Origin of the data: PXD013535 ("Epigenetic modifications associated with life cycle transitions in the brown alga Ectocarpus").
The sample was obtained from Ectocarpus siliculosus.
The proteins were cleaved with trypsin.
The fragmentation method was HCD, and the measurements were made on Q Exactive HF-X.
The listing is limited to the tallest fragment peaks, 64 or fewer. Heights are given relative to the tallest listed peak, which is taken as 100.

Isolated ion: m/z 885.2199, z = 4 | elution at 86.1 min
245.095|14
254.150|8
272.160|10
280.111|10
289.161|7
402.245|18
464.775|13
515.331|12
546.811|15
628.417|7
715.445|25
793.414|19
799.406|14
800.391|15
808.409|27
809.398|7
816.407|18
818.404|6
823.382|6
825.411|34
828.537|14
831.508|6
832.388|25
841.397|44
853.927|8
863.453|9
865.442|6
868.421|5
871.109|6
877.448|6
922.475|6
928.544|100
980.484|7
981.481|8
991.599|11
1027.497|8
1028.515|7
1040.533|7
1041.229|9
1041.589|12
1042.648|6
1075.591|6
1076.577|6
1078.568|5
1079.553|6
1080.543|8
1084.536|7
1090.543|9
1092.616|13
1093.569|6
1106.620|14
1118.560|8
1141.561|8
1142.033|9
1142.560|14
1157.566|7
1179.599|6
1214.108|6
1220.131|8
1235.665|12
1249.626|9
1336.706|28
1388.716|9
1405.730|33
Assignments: [(831.508, "y9"), (928.544, "y10"), (464.775, "y10^2"), (922.475, "y26^3"), (1040.533, "y30^3"), (1118.560, "y32^3"), (272.160, "b3"), (1027.497, "b19^2"), (1141.561, "b21^2"), (1093.569, "y20-NH3^2"), (254.150, "b3-H2O")]
Candidate sequences:
- LASFGALIHGSSGHFFYNFLDSKIPGTAALTVAK (confidence 0.60)
Observed mass: 3536.850 Da